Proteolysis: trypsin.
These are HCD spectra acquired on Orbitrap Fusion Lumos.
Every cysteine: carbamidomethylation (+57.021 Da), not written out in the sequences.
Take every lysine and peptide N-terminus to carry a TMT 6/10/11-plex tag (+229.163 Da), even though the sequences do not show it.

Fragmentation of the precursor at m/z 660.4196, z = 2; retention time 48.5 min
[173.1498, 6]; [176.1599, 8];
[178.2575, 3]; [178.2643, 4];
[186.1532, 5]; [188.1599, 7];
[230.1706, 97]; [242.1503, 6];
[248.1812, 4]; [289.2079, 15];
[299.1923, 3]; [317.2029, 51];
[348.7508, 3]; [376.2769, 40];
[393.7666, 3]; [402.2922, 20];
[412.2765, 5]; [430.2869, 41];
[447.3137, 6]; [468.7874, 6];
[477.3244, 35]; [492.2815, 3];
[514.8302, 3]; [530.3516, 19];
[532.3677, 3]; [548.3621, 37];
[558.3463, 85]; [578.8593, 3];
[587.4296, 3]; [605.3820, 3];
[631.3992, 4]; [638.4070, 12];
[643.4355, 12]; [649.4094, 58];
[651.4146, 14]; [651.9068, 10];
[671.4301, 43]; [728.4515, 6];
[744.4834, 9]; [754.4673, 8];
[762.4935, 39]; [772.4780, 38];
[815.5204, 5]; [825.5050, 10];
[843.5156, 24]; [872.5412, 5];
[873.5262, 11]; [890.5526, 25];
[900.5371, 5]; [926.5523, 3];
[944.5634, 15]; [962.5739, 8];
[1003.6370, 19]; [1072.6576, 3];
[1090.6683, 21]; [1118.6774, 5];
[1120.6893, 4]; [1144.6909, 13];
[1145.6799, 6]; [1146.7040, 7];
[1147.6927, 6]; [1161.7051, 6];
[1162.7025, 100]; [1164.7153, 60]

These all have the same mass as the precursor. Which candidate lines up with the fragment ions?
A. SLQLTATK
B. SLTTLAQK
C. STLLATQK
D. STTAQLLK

Answer: A
Matched ions (b and y): 14 for A, 6 for B, 5 for C and 4 for D.

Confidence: confident, 98%
Identified fragments:
m/z 230.1706: whole tag
m/z 242.1503: internal LQ
m/z 289.2079: a1
m/z 317.2029: b1
m/z 376.2769: y1
m/z 402.2922: a2
m/z 412.2765: b2-H2O
m/z 430.2869: b2
m/z 477.3244: y2
m/z 530.3516: a3
m/z 548.3621: y3
m/z 558.3463: b3
m/z 631.3992: y4-H2O
m/z 643.4355: a4
m/z 649.4094: y4
m/z 651.4146: p-H2O^2+
m/z 651.9068: p-NH3^2+
m/z 671.4301: b4
m/z 744.4834: y5-H2O
m/z 754.4673: b5-H2O
m/z 762.4935: y5
m/z 772.4780: b5
m/z 815.5204: a6
m/z 825.5050: b6-H2O
m/z 843.5156: b6
m/z 872.5412: y6-H2O
m/z 873.5262: y6-NH3
m/z 890.5526: y6
m/z 926.5523: b7-H2O
m/z 944.5634: b7
m/z 1003.6370: y7